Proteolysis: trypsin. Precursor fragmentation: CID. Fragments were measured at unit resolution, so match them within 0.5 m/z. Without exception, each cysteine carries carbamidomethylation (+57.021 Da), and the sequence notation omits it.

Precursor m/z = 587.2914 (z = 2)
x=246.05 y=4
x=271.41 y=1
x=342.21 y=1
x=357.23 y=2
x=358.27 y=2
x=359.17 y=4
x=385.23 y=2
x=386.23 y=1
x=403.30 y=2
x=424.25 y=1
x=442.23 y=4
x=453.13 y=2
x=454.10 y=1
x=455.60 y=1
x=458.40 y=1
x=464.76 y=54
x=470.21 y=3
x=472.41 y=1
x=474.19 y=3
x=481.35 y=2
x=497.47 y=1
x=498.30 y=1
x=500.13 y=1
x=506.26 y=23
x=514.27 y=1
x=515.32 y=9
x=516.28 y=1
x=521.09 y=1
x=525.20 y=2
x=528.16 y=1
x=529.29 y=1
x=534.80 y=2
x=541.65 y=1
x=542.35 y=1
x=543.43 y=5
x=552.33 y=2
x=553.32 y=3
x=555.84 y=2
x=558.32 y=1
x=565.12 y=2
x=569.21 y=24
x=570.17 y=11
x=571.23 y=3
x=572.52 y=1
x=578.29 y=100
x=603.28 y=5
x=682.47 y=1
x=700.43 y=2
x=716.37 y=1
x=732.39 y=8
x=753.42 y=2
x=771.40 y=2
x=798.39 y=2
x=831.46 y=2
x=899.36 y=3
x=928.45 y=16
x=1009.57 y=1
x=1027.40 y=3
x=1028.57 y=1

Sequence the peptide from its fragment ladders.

Taking the precursor at m/z 587.2914 with its charge of 2+, we get a neutral mass of 1172.568 Da.

The y series goes from the C-terminus, and its starting value is water plus a proton (19.018):
y(n) 474.19: +455.17 = residues not identified by this step
y(n) 603.28: +129.09 = E
y(n) 732.39: +129.11 = E
y(n) 831.46: +99.07 = V
y(n) 928.45: +96.99 = P
MH+ exceeds the last y ion by 245.13, corresponding to a gap (could be M + N, in either order)

The b series is read from the N-terminus and starts from a proton (1.007):
b(n) 246.05: +245.04 = a gap (could be M + N, in either order)
b(n) 442.23: +196.18 = a gap (could be P + V, in either order)
b(n) 571.23: +129.00 = E
b(n) 771.40: +200.17 = a gap (could be A + E, or L/I + S, or T + V, in either order)
b(n) 899.36: +127.96 = K/Q
b(n) 1027.40: +128.04 = K/Q
(MH+ - H2O) less the final b ion: 128.16 = K/Q

From b 771.40, y 474.19 and the neutral mass: 71.01 = A

So far the sequence reads (245.04 Da)PVEEA(K/Q)(K/Q)(K/Q), with masses in place of the unread parts.

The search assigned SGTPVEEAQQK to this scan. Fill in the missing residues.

- SGT: calculated 245.101, observed 245.04
Total: 1172.567 Da calculated, 1172.568 Da from the precursor.

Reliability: secure, 99%
Ion assignments:
p-H2O++ 578.29
y8++ 464.76
y9-H2O++ 506.26
y8+ 928.45
y9++ 515.32
y6+ 732.39
y5+ 603.28
b3+ 246.05
b5+ 442.23
y4+ 474.19
b6-H2O+ 553.32
b6+ 571.23
b10+ 1027.40
b9+ 899.36
y10-H2O++ 534.80
b8+ 771.40
y7+ 831.46
b10+ M+1 1028.57